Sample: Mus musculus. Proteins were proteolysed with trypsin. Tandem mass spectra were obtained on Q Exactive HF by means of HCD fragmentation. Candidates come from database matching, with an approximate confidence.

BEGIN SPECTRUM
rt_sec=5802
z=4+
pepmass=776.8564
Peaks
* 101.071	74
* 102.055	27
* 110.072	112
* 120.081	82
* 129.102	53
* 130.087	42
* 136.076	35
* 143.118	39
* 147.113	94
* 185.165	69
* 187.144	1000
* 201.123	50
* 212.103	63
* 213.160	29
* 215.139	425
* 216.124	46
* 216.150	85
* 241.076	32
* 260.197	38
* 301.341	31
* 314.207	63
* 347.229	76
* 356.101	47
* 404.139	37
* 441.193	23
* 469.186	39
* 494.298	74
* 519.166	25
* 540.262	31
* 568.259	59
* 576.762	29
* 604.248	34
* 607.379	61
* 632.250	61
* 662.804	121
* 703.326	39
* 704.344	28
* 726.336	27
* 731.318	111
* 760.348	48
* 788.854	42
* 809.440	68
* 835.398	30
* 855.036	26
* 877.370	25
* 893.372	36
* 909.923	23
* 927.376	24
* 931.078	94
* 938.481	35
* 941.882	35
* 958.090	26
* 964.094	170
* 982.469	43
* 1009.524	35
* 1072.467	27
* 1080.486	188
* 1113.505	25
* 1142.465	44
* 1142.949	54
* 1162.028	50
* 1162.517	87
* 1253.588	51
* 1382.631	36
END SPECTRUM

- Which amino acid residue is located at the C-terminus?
  Lysine (K).

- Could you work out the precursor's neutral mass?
  The value is 3103.396 Da, the product of (m/z − 1.00728) and 4.

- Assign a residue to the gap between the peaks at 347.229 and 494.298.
  The interval measures 147.069 and matches phenylalanine (F), residue mass 147.068.

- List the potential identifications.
  - TLVLDCHYPEDEIGHEDEAESDIFSIK, 99%

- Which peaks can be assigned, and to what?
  {"147.113": "y(1) +K", "260.197": "y(2) +I", "347.229": "y(3) +S", "494.298": "y(4) +F", "607.379": "y(5) +I", "809.440": "y(7) +SD", "938.481": "y(8) +E", "1009.524": "y(9) +A", "1253.588": "y(11) +DE", "1382.631": "y(12) +E", "760.348": "y(13)^2 +H", "788.854": "y(14)^2 +G", "909.923": "y(16)^2 +EI", "1080.486": "y(19)^2 +PED", "855.036": "y(22)^3 +CHY", "893.372": "y(23)^3 +D", "931.078": "y(24)^3 +L", "964.094": "y(25)^3 +V", "215.139": "b(2) +TL", "314.207": "b(3) +V", "129.102": "y(1)-H2O", "130.087": "y(1)-NH3", "187.144": "a(2)", "185.165": "internal-LV-CO", "201.123": "internal-SI", "213.160": "internal-LV", "241.076": "internal-CH", "356.101": "internal-DCH", "404.139": "internal-CHY", "469.186": "internal-LDCH", "519.166": "internal-DCHY", "102.055": "imm E", "110.072": "imm H", "120.081": "imm F", "136.076": "imm Y"}

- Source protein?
  Complement component 1 Q subcomponent-binding protein, mitochondrial (C1qbp, O35658), residues 177 to 203.

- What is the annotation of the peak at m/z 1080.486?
  The peak at m/z 1080.486 is y(19)^2: the last 19 residues (PEDEIGHEDEAESDIFSIK), charge 2+.

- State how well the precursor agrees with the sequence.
  The m/z calculates to 776.8565, so the error is -0.1 ppm.